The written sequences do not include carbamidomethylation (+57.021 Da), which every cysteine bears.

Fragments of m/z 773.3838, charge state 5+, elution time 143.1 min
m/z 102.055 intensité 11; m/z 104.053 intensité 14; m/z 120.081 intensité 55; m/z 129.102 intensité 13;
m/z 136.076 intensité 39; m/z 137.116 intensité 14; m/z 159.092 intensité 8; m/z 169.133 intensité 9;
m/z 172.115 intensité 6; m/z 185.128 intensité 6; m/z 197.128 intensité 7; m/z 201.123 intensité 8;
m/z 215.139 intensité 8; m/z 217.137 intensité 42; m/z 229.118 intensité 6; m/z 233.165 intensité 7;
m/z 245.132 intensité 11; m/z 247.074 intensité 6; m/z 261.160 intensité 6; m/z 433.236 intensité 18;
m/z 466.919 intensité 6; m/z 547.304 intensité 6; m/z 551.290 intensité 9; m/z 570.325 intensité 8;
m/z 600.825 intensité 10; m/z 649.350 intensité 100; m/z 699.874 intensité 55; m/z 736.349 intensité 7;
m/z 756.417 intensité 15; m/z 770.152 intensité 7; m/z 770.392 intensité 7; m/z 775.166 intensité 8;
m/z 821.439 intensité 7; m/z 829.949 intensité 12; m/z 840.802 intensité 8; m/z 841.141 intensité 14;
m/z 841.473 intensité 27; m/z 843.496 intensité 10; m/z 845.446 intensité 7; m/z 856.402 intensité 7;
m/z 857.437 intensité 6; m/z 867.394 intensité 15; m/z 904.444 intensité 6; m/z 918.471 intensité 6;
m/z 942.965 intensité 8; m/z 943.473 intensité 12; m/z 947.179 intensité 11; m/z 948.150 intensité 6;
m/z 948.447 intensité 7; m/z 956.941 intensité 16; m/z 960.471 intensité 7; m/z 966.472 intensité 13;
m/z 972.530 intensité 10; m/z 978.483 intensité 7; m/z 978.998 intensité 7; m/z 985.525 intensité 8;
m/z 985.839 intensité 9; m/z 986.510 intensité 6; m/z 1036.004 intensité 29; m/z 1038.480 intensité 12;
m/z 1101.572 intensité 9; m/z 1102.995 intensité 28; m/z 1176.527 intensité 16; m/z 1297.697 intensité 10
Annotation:
547.304: y5+
843.496: y8+ +APK
972.530: y9+ +E
1101.572: y10+ +E
551.290: y10++
600.825: y11++ +V
1297.697: y12+ +P
649.350: y12++
433.236: y12+++
699.874: y13++ +T
466.919: y13+++
756.417: y14++ +L
829.949: y15++ +F
229.118: b2+ +ID
736.349: b6+
867.394: b7+ +M
966.472: b8+ +V
956.941: b17++
1038.480: b18++ +Y
1102.995: b19++ +E
1176.527: b20++ +F
821.439: y15-NH3++
948.447: b8-H2O+
201.123: a2+
169.133: int PV-CO
185.128: int LA
197.128: int PV
215.139: int LT
217.137: int ML-CO
233.165: int FL-CO
245.132: int ML
261.160: int FL
102.055: imm. E
104.053: imm. M
120.081: imm. F
136.076: imm. Y
Sequence: IDKTDYMVGSYGPRAEEYEFLTPVEEAPKGMLAR, strong, 90%
Calculated monoisotopic mass: 3861.8594 Da | From protein: Rho GDP-dissociation inhibitor 1 (ARHGDIA, P52565) | Position in protein: 139-172 | Taxon: Homo sapiens | Order not fixed by the main ion series: I1-D2, K3-Y6, G9-E17, A27-K29, G30-R34

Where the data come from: Sample source (organism): Homo sapiens. Proteome characterization of organ-confined prostate tumors and adjacent non-malignant prostate tissue from formalin-fixed paraffin-embedded radical prostatectomy specimens. This part holds six samples, each fractionated into six strong anion exchange fractions and quantified against a super-SILAC spike-in standard. Experimental condition: material: prostate tissue, FFPE radical prostatectomy; extract: whole cell protein extract, FASP digest; method: super-SILAC spike-in, SAX fractionation, Q Exactive. Protein cleavage by trypsin. Fragment ions were generated by HCD.